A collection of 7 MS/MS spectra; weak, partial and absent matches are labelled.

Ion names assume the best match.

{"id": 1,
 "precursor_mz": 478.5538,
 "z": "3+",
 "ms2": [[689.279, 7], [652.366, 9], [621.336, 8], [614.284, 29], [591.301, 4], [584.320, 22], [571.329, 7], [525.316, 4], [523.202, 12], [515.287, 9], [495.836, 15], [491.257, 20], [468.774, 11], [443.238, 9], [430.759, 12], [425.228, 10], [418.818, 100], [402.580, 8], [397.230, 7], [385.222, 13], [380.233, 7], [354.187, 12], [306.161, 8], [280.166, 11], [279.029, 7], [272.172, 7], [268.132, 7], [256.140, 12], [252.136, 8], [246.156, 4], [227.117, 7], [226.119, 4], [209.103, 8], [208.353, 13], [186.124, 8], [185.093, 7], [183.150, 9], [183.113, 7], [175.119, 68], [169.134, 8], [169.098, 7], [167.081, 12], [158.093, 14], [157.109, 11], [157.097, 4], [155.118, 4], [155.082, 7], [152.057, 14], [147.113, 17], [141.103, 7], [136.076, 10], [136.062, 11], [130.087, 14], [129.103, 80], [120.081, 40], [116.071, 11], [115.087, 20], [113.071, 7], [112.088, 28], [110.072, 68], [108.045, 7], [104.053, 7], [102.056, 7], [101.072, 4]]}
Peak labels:
175.119,y1
306.161,y2
614.284,y6
523.202,b5
157.109,y1-H2O
158.093,y1-NH3
354.187,b4-H3PO4
425.228,b5-H3PO4
689.279,b7-H2O
104.053,imm. M
110.072,imm. H
112.088,imm. R-NH3
Ranked matches: {"RGS(ph)AAPSLGGGHMR": "probable"}
Species: Neurospora crassa

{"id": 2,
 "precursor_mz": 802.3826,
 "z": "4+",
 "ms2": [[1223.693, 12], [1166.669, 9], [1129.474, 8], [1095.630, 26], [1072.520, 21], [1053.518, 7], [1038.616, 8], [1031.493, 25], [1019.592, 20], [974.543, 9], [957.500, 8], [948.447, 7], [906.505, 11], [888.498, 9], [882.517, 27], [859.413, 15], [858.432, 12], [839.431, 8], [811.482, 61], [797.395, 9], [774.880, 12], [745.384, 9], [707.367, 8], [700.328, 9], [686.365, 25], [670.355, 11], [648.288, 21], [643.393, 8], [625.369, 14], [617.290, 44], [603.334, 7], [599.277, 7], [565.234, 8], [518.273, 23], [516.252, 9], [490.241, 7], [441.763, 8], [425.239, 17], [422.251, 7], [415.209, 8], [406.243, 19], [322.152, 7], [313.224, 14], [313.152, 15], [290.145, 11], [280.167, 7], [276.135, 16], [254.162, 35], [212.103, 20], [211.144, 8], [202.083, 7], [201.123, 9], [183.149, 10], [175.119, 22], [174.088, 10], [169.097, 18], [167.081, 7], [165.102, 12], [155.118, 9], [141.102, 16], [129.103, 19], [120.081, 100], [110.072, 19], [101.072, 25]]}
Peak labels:
175.119,y1
290.145,y2
617.290,y5
1129.474,y9
565.234,y9^2
313.224,b3
625.369,b6
906.505,b9
1019.592,b10
1166.669,b11
599.277,y5-H2O
700.328,y6-H3PO4
1031.493,y9-H3PO4
516.252,y9-H3PO4^2
888.498,b9-H2O
313.152,PNT internal
322.152,PSH internal
490.241,PAPSH internal
670.355,PPSLFQ internal
101.072,imm. Q
110.072,imm. H
120.081,imm. F
Ranked matches: {"KLAPNTPPSLFQPAPSHIT(ph)PPHT(ph)PTEDR": "favoured", "KLAPNTPPSLFQPAPS(ph)HITPPHT(ph)PTEDR": "outside chance"}
The fragments leave the site open.
Species: Neurospora crassa

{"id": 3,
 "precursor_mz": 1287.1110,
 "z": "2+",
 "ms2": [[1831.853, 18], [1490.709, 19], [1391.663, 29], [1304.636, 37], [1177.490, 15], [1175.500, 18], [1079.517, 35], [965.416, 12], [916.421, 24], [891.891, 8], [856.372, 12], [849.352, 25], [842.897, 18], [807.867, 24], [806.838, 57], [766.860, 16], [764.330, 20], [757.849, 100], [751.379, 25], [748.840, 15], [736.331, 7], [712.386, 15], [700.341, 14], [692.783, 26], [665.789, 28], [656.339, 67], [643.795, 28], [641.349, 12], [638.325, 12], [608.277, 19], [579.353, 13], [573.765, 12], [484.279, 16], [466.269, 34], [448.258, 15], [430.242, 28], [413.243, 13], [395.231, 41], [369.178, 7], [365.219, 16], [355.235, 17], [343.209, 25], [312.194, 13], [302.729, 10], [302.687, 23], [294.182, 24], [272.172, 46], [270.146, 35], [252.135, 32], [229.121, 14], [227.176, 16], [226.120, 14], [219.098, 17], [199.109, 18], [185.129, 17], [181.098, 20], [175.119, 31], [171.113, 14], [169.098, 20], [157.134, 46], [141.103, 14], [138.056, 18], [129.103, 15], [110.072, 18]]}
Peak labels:
175.119,y1
272.172,y2
343.209,y3
430.242,y4
656.339,y6
1177.490,y10
169.098,b2
270.146,b3
484.279,b5
712.386,b7
638.325,y6-H2O
1079.517,y10-H3PO4
1304.636,y12-H3PO4
1391.663,y13-H3PO4
1490.709,y14-H3PO4
252.135,b3-H2O
365.219,b4-H2O
466.269,b5-H2O
579.353,b6-H2O
141.103,a2
294.182,PTI-H2O internal
312.194,PTI internal
413.243,PTIT internal
641.349,PTITID internal
Ranked matches: {"APTITIDTTAVSPQPQES(ph)PESAPR": "secure"}
Species: Neurospora crassa

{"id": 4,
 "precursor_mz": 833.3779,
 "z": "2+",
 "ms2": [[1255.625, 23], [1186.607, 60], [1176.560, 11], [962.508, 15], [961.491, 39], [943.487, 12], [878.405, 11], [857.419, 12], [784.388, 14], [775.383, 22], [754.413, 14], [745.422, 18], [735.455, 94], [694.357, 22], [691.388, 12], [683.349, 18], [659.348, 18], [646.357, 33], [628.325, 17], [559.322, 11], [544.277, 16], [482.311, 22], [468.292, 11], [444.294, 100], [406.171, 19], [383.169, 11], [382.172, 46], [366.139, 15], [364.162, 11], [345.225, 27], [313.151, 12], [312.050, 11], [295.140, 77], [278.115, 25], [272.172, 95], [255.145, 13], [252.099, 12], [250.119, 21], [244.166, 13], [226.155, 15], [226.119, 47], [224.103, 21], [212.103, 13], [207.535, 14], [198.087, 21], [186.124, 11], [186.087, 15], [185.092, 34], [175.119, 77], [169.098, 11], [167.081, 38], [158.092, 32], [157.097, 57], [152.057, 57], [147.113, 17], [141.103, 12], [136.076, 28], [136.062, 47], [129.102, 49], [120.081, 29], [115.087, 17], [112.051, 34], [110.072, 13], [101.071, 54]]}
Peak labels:
175.119,y1
345.225,y3
444.294,y4
559.322,y5
646.357,y6
745.422,y7
961.491,y9
1186.607,y11
185.092,b2
313.151,b3
158.092,y1-NH3
943.487,y9-H2O
1255.625,y12-H3PO4
167.081,b2-H2O
295.140,b3-H2O
382.172,b4-H3PO4
157.097,a2
784.388,precursor-H3PO4^2
226.119,PQ internal
101.071,imm. Q
Ranked matches: {"SPQS(ph)PQESVSDVGLR": "secure"}
Species: Neurospora crassa

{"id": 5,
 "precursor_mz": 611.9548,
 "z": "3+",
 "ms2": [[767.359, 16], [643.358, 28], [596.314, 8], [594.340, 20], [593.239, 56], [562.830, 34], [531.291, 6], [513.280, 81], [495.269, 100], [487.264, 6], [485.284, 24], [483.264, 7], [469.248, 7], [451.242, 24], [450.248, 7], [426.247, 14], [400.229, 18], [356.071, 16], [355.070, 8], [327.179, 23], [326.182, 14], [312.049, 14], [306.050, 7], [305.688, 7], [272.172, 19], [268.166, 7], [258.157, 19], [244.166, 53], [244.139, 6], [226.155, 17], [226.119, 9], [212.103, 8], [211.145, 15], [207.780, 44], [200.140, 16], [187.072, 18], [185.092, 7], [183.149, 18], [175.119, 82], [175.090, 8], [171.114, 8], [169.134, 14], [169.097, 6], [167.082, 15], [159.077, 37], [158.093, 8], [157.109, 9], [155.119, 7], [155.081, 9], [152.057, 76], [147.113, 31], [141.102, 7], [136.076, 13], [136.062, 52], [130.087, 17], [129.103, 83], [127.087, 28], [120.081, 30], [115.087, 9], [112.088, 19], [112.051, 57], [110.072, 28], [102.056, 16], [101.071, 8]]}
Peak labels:
175.119,y1
400.229,y3
487.264,y4
244.139,y4^2
643.358,y6
159.077,b2
157.109,y1-H2O
158.093,y1-NH3
469.248,y4-H2O
101.071,imm. Q
102.056,imm. E
112.088,imm. R-NH3
Ranked matches: {"TGSDEGRT(ph)PPIGVSPQR": "favoured", "TGS(ph)DEGRTPPIGVSPQR": "outside chance"}
The fragments leave the site open.
Species: Neurospora crassa

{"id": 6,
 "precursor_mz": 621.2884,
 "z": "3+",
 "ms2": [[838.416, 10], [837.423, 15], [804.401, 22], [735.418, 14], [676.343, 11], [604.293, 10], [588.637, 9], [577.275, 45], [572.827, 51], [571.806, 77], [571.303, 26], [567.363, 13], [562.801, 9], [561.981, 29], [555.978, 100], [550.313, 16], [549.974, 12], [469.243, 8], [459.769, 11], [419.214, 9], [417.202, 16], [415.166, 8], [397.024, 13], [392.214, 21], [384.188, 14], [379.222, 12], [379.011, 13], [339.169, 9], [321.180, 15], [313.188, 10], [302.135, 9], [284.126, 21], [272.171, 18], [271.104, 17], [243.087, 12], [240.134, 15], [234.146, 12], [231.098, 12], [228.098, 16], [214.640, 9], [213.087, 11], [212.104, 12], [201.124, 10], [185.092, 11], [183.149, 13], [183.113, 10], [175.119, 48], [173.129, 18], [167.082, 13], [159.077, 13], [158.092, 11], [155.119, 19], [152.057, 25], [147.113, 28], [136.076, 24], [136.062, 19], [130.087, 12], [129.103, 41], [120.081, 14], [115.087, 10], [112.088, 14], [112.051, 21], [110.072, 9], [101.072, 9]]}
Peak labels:
147.113,y1
837.423,y7
419.214,y7^2
129.103,y1-H2O
130.087,y1-NH3
271.104,b3-H3PO4
384.188,b4-H3PO4
588.637,precursor-H3PO4^3
136.076,imm. Y
Ranked matches: {"S(ph)NSIVSANATPDAMYLK": "uncertain", "SNSIVSANAT(ph)PDAMYLK": "outside chance", "SNS(ph)IVSANATPDAMYLK": "outside chance", "SNSIVS(ph)ANATPDAMYLK": "outside chance"}
The fragments leave the site open.
Species: Neurospora crassa

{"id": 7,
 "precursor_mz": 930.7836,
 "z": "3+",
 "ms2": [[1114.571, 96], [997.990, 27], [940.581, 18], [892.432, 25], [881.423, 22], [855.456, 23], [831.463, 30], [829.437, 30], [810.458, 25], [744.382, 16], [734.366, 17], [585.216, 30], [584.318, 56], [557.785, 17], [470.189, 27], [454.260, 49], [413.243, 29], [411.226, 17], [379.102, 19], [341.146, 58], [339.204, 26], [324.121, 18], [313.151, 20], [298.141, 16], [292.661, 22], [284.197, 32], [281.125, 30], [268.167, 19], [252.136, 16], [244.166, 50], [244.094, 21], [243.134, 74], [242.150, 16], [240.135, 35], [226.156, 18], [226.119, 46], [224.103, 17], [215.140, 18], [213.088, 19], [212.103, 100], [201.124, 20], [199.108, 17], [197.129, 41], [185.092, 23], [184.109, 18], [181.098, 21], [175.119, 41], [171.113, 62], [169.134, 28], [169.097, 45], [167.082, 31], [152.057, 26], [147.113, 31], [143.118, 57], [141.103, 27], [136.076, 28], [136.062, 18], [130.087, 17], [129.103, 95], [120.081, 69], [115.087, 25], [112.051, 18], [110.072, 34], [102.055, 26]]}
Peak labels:
147.113,y1
829.437,y6
1114.571,y9
557.785,y9^2
171.113,b2
284.197,b3
413.243,b4
129.103,y1-H2O
130.087,y1-NH3
892.432,y16-H3PO4^2
997.990,y18-H3PO4^2
143.118,a2
379.102,PNS(ph) internal
102.055,imm. E
Ranked matches: {"GIIEVSVPNS(ph)PTTSVDPTSPEWNRK": "uncertain", "GIIEVSVPNSPTTS(ph)VDPTSPEWNRK": "outside chance", "GIIEVSVPNSPTT(ph)SVDPTSPEWNRK": "outside chance", "GIIEVSVPNSPT(ph)TSVDPTSPEWNRK": "outside chance"}
The fragments leave the site open.
Species: Neurospora crassa

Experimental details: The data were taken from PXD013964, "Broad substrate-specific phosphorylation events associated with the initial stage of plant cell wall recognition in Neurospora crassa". Biological source: Neurospora crassa. The proteins had been digested by trypsin. Instrument for these spectra: Q Exactive.